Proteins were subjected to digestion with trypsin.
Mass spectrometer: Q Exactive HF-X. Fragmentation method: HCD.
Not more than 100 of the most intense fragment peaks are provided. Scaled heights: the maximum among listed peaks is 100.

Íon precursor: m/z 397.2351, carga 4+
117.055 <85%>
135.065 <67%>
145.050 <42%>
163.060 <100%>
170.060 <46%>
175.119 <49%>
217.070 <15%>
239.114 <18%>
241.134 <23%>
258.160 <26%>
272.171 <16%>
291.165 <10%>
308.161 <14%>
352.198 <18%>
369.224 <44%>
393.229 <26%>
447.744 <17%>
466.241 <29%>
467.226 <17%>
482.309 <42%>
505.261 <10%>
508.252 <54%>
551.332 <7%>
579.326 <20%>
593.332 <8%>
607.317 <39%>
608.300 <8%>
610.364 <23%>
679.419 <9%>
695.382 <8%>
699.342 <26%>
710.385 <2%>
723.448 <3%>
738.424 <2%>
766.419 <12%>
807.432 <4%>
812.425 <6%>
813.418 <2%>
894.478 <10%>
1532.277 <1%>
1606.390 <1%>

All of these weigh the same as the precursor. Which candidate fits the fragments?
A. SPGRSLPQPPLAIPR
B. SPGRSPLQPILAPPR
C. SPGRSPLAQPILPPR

Which one? C, SPGRSPLAQPILPPR. The matched b and y ions number 3 for A, 4 for B and 8 for C.

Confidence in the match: 99%
Peak assignments: 175.119 -> y1; 272.171 -> y2; 352.198 -> y3-17; 369.224 -> y3; 447.744 -> b9^2; 482.309 -> y4; 695.382 -> b7; 738.424 -> a8; 766.419 -> b8; 894.478 -> b9